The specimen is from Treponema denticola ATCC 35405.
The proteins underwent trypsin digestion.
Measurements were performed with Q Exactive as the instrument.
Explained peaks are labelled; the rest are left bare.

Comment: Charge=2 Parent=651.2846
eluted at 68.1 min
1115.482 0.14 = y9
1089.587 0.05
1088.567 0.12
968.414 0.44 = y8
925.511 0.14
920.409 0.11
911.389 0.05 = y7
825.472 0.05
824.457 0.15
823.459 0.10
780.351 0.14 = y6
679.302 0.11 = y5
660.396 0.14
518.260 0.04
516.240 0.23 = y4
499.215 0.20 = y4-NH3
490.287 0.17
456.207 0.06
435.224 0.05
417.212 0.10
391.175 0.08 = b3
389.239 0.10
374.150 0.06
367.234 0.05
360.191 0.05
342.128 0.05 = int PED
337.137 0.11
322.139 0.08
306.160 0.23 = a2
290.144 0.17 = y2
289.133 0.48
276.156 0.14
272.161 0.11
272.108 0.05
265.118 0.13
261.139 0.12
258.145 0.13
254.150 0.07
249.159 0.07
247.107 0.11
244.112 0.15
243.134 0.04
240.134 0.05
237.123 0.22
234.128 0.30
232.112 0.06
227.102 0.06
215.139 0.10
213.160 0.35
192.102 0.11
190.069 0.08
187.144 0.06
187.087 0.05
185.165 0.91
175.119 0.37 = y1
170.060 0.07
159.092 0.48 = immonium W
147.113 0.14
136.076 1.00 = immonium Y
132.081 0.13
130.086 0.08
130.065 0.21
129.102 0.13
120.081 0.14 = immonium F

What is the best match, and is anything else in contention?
{"WFGMTYPEDR": 0.99}

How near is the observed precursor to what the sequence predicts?
Against the calculated m/z of 651.2846, the error is 0.0 ppm.

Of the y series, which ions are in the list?
y1, y2, y4, y5, y6, y7, y8 and y9.